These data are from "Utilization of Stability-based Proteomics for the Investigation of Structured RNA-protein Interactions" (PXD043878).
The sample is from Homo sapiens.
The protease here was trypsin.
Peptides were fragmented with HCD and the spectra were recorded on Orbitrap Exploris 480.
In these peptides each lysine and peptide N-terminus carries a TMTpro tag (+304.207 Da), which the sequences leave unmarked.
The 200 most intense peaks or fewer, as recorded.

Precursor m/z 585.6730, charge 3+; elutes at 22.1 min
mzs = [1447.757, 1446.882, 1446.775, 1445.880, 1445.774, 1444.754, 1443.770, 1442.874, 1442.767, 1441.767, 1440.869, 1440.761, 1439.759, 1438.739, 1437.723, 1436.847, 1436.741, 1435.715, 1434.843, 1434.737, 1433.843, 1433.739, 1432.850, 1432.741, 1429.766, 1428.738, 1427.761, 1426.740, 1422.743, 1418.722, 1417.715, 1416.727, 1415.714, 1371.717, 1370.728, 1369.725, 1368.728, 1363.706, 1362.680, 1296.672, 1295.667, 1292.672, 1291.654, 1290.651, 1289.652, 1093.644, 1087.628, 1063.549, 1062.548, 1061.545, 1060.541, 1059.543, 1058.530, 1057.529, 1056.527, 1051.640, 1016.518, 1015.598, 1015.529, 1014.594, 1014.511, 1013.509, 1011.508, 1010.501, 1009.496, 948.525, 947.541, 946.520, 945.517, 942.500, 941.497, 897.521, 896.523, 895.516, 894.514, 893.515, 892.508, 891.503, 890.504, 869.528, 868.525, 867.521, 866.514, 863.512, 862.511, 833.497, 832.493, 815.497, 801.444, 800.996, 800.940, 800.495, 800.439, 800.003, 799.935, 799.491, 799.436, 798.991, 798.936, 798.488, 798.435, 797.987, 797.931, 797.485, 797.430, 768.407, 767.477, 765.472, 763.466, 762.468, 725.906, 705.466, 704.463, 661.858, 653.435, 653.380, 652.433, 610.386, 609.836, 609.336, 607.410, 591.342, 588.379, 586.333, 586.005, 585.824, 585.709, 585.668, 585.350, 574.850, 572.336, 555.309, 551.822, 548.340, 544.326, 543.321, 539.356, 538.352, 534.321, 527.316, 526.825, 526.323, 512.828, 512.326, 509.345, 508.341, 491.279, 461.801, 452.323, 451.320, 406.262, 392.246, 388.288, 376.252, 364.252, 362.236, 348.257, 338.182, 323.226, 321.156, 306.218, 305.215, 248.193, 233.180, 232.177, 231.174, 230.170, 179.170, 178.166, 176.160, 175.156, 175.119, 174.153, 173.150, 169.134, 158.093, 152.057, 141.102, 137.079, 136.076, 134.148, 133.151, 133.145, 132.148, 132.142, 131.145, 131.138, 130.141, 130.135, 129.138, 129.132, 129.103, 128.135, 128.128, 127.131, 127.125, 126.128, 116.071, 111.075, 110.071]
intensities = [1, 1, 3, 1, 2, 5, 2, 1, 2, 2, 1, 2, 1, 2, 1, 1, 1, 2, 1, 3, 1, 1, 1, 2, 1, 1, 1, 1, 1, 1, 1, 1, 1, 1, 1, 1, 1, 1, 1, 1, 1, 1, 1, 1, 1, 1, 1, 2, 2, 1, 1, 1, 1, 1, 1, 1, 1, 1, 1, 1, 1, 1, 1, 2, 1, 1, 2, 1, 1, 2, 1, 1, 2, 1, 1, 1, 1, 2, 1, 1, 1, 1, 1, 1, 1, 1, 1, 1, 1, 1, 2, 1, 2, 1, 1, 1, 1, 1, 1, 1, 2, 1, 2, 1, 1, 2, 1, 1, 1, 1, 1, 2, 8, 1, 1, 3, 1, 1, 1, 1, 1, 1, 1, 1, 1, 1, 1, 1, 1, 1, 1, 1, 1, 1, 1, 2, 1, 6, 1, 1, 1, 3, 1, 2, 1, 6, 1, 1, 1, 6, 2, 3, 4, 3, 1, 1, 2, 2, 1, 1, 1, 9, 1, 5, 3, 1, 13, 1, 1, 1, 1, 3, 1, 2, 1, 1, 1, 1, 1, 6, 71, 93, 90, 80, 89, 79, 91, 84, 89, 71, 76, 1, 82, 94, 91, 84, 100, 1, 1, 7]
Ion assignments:
- y1, 451.320
- y2, 538.352
- y3, 653.380
- y4, 768.407
- b1, 392.246
- b2, 555.309
- b4²⁺, 551.822
- b5²⁺, 609.336
- a1, 364.252
- a2, 527.316
- imm. Y, 136.076
- cleaved tag, 305.215
- reporter, 126.128
- reporter, 127.125
- reporter, 127.131
- reporter, 128.128
- reporter, 128.135
- reporter, 129.132
- reporter, 129.138
- reporter, 130.135
- reporter, 130.141
- reporter, 131.138
- reporter, 131.145
- reporter, 132.142
- reporter, 132.148
- reporter, 133.145
- reporter, 133.151
- reporter, 134.148
- imm. Y+i, 137.079
- cleaved tag+i, 306.218
- y1+i, 452.323
- y2+i, 539.356
- b5²⁺+i, 609.836
Leading candidate: SYKDDSK (99%)
Modifications: only the fixed ones | Calculated monoisotopic mass: 1754.0032 Da | Error: -3.4 ppm | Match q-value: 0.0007 | Organism: Homo sapiens | Observed mass: 1753.997 Da